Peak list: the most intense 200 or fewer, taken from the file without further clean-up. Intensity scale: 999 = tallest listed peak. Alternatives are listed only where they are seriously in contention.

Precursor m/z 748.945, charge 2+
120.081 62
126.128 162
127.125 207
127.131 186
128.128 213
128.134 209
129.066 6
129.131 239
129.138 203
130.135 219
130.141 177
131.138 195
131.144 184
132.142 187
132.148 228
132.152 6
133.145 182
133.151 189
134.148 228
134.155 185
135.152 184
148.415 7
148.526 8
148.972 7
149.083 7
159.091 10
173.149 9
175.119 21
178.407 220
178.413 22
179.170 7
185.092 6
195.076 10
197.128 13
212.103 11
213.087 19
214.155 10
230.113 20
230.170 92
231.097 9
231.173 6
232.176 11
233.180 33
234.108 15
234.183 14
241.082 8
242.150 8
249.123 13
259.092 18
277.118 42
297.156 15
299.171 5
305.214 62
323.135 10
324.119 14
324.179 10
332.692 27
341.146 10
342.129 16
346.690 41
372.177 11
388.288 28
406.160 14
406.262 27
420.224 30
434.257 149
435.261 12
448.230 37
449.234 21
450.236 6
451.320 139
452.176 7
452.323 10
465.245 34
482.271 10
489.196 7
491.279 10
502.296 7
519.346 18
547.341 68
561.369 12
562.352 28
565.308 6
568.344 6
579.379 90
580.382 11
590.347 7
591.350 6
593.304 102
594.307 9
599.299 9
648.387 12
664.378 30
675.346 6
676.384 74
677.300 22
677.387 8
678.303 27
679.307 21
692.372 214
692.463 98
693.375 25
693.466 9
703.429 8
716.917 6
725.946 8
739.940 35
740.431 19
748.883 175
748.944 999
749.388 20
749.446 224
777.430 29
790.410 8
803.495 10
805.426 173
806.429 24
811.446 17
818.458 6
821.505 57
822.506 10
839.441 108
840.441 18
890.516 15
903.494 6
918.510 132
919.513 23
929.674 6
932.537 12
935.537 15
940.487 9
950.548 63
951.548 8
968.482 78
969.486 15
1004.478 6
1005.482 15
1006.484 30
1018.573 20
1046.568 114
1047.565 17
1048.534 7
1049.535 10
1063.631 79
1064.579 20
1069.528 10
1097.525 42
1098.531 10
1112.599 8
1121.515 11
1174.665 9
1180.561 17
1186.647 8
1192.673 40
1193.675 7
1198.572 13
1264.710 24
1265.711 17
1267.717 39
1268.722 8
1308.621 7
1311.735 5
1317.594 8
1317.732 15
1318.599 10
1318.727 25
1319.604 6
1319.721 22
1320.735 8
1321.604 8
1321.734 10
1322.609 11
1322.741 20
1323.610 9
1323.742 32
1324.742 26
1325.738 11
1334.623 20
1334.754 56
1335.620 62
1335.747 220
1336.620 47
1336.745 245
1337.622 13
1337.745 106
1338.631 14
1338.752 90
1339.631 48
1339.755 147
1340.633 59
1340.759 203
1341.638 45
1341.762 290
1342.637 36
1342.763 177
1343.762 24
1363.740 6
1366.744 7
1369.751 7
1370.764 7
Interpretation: [TMTpro]-EIEELQK[TMTpro], probability 0.99
Modified residues: a TMTpro tag on the N-terminus and a TMTpro tag on K7
Calculated mass: 1495.8743 Da
Intensity explained: 58%
Ion assignments: 126.128: reporter; 127.125: reporter; 127.131: reporter; 128.128: reporter; 128.134: reporter; 129.131: reporter; 129.138: reporter; 130.135: reporter; 130.141: reporter; 131.138: reporter; 131.144: reporter; 132.142: reporter; 132.148: reporter; 132.152: reporter; 133.145: reporter; 133.151: reporter; 134.148: reporter; 134.155: reporter; 135.152: reporter; 305.214: tag ion; 372.177: internal IEE; 406.262: a1; 434.257: b1; 435.261: b1 M+1; 451.320: y1; 452.323: y1 M+1; 519.346: a2; 547.341: b2; 561.369: y2-18; 562.352: y2-17; 579.379: y2; 580.382: y2 M+1; 648.387: a3; 676.384: b3; 677.387: b3 M+1; 692.463: y3; 693.466: y3 M+1; 739.940: p-18^2; 740.431: p-17^2; 748.944: p^2; 749.446: p^2 M+1; 777.430: a4; 803.495: y4-18; 805.426: b4; 806.429: b4 M+1; 821.505: y4; 822.506: y4 M+1; 890.516: a5; 918.510: b5; 919.513: b5 M+1; 932.537: y5-18; 950.548: y5; 951.548: y5 M+1; 1018.573: a6; 1046.568: b6; 1047.565: b6 M+1; 1063.631: y6

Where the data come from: The biological source of the sample is Homo sapiens. The sample: strain: HCT116; material: cell lysate; extract: soluble fraction after 48-58 °C heat gradient; multiplexed treatments: water control, O-acetyl-ADP-ribose, ADP-ribose, nicotinamide, NAD, AMP (1 mM each). Proteins were proteolysed with trypsin. Fragmentation was carried out by HCD, with Orbitrap Fusion Lumos as the instrument.